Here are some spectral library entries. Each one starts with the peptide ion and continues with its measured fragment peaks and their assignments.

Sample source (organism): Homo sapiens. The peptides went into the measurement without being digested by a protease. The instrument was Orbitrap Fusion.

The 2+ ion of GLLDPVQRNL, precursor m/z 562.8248
(1124.65,999) = precursor
(726.43,587) = y6
(86.10,280) = Imm-L/I
(993.55,194) = b9
(841.46,168) = y7
(954.55,127) = y8
(894.47,127)
(1049.46,107)
(545.31,99)
(1006.48,97)
(143.12,92) = a2
(893.40,90)
(1021.47,79)
(1107.63,76)
(876.47,73)
(171.11,68) = b2
(1105.56,67)
(120.08,66)
(173.48,50)
(231.17,46)
(777.40,45)
(530.31,45) = y4
(629.38,40) = y5
(702.32,39)
(399.23,39) = b4
(624.35,38)
(1079.63,32)
(257.20,32)
(795.41,31)
(402.25,30) = y3
(613.35,29)
(102.09,28)
(284.20,28) = b3
(84.08,27)
(110.07,26)
(447.74,22)
(553.82,22) = precursor-H2O++
(595.34,22)
(672.35,21)
(132.10,21) = y1
P(correct): 0.99

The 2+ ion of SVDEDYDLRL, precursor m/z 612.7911
(1224.57,999) = precursor
(1038.47,683) = y8
(159.11,334) = a2
(690.31,238)
(794.40,144) = y6
(923.45,137) = y7
(401.29,131) = y3
(187.11,115) = b2
(679.38,110) = y5
(1093.47,103) = b9
(288.20,83) = y2
(853.38,82)
(534.26,77)
(1206.56,67)
(136.08,59) = Imm-Y
(86.10,57) = Imm-L/I
(516.31,51) = y4
(762.38,38)
(171.11,37)
(245.08,37) = int. DE
(371.19,36)
(132.10,36) = y1
(302.14,35) = b3
(360.10,34) = int. DED
(143.12,31)
(925.39,29)
(1092.47,29)
(242.15,29)
(173.48,27)
(1020.46,25) = y8-H2O
(217.08,24) = int. DE-CO
(245.10,22)
(875.46,21)
(201.09,21)
(271.18,19) = y2-NH3
(253.17,18)
(546.20,18) = b5
(114.09,18) = y1-H2O
(357.07,17)
(905.43,17) = y7-H2O
P(correct): 0.99

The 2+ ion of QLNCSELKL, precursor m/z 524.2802
(1047.55,999) = precursor
(1029.54,339)
(129.10,265)
(817.45,172)
(86.10,132) = Imm-L/I
(84.08,109) = Imm-K-NH3
(260.20,99) = y2
(931.49,79)
(373.28,69) = y3
(657.27,66) = b6-H2O
(593.27,64)
(232.13,60)
(932.48,59)
(372.16,58)
(718.38,57)
(659.37,57)
(948.52,54)
(658.26,53)
(684.44,48)
(197.13,47)
(806.41,43) = y7
(771.34,40) = b7-NH3
(364.15,35)
(196.14,33)
(605.30,30)
(132.10,30) = y1
(157.13,30)
(721.35,29)
(427.30,28)
(675.28,28) = b6
(224.14,27) = b2-H2O
(215.10,27)
(770.35,26) = b7-H2O
(965.54,26)
(84.04,26) = Imm-E-H2O
(750.36,24)
(185.13,22)
(118.09,21)
(417.11,20)
(656.45,19)
P(correct): 0.99

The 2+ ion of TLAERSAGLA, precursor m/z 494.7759
(988.54,999) = precursor
(774.41,808) = y8
(187.14,393) = a2
(786.41,240) = b8
(899.49,214) = b9
(86.10,173) = Imm-L/I
(215.14,134) = b2
(703.37,109) = y7
(871.50,79) = a9
(881.49,55) = b9-H2O
(685.36,49) = y7-H2O
(101.07,44)
(729.39,42) = b7
(285.23,35)
(543.32,34) = a5
(657.37,32)
(572.28,27)
(574.33,25) = y6
(129.10,23)
(887.49,23) = y9
(173.49,22)
(84.08,21)
(497.27,20)
(90.05,19) = y1
(758.42,19) = a8
(817.44,19)
(773.38,18)
(203.10,18)
(658.36,18)
(142.12,17)
(171.11,17) = int. GL
(84.04,16) = Imm-E-H2O
(486.27,15)
(203.14,15) = y2
(497.61,15)
(201.09,14) = int. AE
(571.32,14) = b5
(804.41,13)
(712.40,12)
(741.43,11)
P(correct): 0.99

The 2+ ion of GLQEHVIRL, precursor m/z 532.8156
(1064.63,999) = precursor
(864.46,96)
(86.10,74) = Imm-L/I
(637.42,64) = y5
(173.13,58)
(894.52,58) = y7
(766.46,53) = y6
(143.12,52) = a2
(736.37,37)
(257.20,35)
(500.36,33) = y4
(951.54,29)
(101.07,29) = Imm-Q
(401.29,28) = y3
(110.07,23) = Imm-H
(439.25,23) = y7-NH3++
(733.37,22)
(288.21,18) = y2
(132.10,18) = y1
(239.10,17)
(933.48,17)
(84.04,17) = Imm-E-H2O
(877.49,15) = y7-NH3
(84.08,15)
(438.76,15) = y7-H2O++
(524.33,13)
(171.11,13) = b2
(804.44,12)
(664.35,12) = b6
(621.34,11)
(378.14,11)
(299.17,11) = b3
(751.38,11)
(387.27,10)
(776.44,10)
P(correct): 0.99

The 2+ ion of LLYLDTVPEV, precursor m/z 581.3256
(344.18,999) = y3
(818.47,570) = b7
(136.08,560) = Imm-Y
(1030.45,396)
(800.46,355) = b7-H2O
(867.39,349)
(227.10,275) = int. PE
(295.17,225)
(86.10,216) = Imm-L/I
(132.10,185)
(1044.56,179) = b9
(850.36,160)
(199.11,157) = int. PE-CO
(1013.43,140)
(120.08,124)
(199.18,115) = a2
(720.32,110)
(227.18,109) = b2
(229.12,107) = y2-H2O
(719.40,94) = b6
(900.42,92)
(249.16,91) = int. LY-CO
(1161.64,86) = precursor
(705.38,84)
(118.09,81) = y1
(390.24,77) = b3
(243.13,75)
(277.16,74) = int. LY
(935.47,66) = y8
(312.16,63)
(618.35,63) = b5
(392.18,63) = int. YLD
(326.17,59) = y3-H2O
(443.25,59) = y4
(508.17,57)
(687.37,56)
(475.22,49)
(185.16,48)
(592.30,47)
(345.10,46)
P(correct): 0.99